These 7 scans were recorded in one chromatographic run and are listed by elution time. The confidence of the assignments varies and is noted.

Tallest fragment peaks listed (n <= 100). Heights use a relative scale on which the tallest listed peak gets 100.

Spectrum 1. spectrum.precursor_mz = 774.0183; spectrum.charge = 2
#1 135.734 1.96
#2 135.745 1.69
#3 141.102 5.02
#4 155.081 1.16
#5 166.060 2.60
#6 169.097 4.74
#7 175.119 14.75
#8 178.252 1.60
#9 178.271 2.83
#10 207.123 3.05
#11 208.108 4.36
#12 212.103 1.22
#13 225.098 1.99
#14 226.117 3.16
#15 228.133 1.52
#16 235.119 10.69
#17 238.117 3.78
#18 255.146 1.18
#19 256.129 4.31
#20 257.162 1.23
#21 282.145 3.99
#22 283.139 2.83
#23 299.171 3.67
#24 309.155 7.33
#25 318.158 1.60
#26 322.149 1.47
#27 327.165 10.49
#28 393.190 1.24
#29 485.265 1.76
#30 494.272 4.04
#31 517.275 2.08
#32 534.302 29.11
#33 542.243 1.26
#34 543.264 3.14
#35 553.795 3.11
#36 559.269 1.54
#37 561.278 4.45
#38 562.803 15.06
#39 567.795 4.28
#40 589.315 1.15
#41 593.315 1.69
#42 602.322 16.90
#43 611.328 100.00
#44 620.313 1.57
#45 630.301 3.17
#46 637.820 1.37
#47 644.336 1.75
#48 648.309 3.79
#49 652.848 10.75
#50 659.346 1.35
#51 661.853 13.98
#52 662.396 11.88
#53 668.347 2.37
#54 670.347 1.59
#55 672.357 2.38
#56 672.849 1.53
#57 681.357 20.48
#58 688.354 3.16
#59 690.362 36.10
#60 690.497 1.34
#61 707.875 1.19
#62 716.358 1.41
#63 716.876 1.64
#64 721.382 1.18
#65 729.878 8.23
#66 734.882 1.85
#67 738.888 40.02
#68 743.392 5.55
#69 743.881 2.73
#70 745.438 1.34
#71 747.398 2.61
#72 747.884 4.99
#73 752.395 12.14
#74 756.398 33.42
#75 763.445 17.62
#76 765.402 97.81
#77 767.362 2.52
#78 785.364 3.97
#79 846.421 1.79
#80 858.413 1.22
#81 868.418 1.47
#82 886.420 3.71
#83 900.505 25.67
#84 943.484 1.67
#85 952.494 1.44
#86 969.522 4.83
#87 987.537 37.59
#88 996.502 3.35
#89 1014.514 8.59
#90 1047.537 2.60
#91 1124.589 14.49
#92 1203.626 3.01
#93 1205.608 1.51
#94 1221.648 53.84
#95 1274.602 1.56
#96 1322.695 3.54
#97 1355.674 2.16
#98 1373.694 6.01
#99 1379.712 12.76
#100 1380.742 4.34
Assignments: no ion series assigned
Sequences that fit: unknown

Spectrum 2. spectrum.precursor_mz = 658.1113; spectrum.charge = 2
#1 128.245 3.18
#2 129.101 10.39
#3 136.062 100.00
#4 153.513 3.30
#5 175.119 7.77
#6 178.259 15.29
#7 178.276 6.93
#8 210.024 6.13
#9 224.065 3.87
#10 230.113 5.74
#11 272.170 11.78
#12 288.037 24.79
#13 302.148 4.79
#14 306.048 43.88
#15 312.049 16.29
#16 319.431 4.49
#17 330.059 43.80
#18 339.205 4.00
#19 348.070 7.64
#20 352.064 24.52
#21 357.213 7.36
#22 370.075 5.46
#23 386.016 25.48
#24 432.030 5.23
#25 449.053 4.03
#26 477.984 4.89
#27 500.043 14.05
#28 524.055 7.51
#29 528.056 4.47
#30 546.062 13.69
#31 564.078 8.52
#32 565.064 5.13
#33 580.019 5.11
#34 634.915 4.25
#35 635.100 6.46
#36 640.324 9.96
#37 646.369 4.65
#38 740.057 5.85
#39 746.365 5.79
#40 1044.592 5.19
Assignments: no ion series assigned
Sequences that fit: no confident match

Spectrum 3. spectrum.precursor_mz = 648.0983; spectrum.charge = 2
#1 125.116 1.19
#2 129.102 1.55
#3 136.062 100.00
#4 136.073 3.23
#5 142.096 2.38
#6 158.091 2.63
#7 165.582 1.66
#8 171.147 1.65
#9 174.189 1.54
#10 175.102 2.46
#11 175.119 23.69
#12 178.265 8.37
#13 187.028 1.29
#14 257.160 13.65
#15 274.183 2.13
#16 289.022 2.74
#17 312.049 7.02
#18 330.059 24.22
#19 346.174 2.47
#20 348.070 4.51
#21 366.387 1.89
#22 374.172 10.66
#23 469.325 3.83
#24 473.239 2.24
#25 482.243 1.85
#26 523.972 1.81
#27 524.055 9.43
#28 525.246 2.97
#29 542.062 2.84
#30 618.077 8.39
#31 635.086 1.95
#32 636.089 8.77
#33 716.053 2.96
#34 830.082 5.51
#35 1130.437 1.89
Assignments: no ion series assigned
Sequences that fit: no confident match

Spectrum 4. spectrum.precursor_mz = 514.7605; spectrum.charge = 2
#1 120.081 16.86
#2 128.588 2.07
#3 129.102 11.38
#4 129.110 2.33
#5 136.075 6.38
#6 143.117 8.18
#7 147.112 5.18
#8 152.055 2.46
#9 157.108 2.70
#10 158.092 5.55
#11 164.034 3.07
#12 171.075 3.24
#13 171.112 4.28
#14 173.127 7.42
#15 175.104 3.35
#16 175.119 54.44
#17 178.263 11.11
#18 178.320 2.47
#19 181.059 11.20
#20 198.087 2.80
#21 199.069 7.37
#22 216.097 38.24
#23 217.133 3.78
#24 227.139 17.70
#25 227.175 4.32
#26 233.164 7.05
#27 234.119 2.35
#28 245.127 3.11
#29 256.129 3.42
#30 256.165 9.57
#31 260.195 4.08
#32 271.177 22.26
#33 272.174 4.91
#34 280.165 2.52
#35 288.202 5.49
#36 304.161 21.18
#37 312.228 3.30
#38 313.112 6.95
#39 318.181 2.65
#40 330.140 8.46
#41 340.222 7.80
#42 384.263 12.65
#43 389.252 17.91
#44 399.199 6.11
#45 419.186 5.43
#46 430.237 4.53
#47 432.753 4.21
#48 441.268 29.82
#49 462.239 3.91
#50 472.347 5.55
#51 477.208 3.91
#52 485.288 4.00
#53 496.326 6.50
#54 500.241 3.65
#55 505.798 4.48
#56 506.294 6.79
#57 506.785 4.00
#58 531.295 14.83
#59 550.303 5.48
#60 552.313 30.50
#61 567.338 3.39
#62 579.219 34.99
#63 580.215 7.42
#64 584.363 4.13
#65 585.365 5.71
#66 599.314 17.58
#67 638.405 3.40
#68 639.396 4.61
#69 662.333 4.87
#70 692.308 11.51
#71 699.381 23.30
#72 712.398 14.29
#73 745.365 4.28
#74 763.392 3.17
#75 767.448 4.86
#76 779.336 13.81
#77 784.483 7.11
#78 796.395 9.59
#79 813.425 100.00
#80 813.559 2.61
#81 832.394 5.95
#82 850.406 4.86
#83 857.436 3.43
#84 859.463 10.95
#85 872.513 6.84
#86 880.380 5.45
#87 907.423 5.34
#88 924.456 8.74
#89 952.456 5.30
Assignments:
- y1 +R, 175.119
- y2 +L, 288.202
- y3 +T, 389.252
- y4 +Y, 552.313
- y5 +F, 699.381
- y6 +N, 813.425
- b2 +SQ, 216.097
- b3 +N, 330.140
- b4 +F, 477.208
- y1-H2O, 157.108
- y1-NH3, 158.092
- y2-NH3, 271.177
- y6-NH3, 796.395
- y7-NH3, 924.456
- y7-H2O 2+, 462.239
- b2-H2O, 198.087
- b2-NH3, 199.069
- b3-NH3, 313.112
- Imm-F, 120.081
- Imm-Y, 136.075
Sequences that fit:
1) SQNFYTLR	fairly confident, 95%
Theoretical neutral mass: 1027.5087 Da; Error: -2.2 ppm; Explained intensity: 43%; Bond coverage: 6 of 7; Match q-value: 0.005
Likely interfering peptide: KPASFMTSIC(+57.02)DER, 3+, precursor 514.57. Ions: y2 304.161, y3 419.186, b5 531.295, y4 579.219, b6 662.333, y6 779.336, b8 850.406, y7 880.380

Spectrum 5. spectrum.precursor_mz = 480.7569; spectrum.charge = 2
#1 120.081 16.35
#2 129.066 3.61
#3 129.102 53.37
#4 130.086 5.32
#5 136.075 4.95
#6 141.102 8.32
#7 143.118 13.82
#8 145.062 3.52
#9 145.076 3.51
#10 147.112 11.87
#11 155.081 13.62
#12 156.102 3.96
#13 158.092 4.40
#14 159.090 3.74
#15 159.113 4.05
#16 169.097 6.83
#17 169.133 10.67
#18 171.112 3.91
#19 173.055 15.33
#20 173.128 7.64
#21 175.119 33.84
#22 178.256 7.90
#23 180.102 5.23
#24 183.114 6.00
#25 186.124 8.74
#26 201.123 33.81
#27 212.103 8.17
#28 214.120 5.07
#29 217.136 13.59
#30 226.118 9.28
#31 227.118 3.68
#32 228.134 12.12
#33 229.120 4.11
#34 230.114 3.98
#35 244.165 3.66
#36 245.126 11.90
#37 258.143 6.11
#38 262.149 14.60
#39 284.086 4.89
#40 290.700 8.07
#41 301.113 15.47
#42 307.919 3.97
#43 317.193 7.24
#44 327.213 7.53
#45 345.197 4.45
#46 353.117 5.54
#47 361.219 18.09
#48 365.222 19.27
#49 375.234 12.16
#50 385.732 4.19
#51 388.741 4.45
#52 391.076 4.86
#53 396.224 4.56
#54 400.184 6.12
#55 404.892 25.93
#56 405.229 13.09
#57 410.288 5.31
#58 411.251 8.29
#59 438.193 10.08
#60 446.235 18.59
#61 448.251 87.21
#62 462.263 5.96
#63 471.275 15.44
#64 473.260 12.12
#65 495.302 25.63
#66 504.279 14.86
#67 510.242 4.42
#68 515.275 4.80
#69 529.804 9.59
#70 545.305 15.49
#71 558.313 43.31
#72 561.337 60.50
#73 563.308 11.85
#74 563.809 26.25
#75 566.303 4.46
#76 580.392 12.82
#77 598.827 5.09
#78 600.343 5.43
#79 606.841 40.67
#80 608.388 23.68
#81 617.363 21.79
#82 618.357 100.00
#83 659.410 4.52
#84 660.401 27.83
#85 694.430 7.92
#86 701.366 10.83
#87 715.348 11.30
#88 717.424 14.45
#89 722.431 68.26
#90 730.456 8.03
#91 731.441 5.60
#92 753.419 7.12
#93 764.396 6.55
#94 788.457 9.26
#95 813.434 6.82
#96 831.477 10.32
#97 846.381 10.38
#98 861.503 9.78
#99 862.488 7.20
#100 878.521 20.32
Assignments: no ion series assigned
Sequences that fit: unknown

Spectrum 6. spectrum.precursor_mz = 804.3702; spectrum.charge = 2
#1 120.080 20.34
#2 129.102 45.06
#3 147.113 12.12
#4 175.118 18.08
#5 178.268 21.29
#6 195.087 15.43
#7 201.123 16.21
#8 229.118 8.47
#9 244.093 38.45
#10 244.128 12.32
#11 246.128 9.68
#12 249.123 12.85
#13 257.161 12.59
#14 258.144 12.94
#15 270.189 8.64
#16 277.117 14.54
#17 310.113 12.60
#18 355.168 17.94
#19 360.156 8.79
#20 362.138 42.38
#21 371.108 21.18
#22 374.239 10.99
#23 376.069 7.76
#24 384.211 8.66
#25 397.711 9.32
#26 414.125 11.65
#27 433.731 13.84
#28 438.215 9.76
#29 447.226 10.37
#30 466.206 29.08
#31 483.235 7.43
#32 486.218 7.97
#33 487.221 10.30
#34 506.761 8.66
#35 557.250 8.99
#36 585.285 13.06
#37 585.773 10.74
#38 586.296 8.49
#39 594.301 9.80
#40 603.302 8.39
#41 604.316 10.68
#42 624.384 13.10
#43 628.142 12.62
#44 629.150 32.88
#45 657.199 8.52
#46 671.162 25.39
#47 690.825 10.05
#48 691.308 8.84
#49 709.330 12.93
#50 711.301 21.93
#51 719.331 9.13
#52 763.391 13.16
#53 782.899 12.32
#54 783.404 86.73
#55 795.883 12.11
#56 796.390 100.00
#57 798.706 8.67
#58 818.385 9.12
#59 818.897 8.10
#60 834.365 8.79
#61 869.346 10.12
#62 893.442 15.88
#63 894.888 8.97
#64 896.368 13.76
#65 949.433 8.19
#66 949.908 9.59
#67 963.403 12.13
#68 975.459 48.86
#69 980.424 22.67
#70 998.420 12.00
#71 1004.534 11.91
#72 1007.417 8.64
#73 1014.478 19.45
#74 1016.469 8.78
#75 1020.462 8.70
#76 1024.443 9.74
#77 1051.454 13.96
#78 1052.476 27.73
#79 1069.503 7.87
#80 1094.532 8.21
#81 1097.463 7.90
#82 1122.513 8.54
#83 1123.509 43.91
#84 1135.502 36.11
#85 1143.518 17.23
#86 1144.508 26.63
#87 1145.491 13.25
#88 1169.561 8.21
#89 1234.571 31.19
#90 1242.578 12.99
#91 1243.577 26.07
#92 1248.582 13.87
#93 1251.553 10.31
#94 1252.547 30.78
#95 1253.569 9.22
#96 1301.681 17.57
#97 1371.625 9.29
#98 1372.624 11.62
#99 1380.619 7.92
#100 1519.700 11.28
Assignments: no ion series assigned
Sequences that fit: unidentified

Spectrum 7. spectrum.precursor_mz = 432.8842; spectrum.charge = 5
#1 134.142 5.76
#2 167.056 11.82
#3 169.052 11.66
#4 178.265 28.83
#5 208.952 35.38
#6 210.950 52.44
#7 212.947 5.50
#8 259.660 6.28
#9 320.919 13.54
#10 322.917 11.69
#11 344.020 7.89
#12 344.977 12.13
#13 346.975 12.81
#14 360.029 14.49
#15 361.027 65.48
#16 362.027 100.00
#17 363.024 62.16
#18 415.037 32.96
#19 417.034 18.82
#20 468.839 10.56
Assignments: no ion series assigned
Sequences that fit: unknown

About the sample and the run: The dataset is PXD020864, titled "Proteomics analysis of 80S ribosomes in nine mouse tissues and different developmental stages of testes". The sample derives from Mus musculus. Experimental condition: material: liver; time: adult; extract: 80S ribosome (monosome) proteins. Proteins were cut into peptides with trypsin. The spectra come from Orbitrap Fusion Lumos, and fragmentation was by HCD.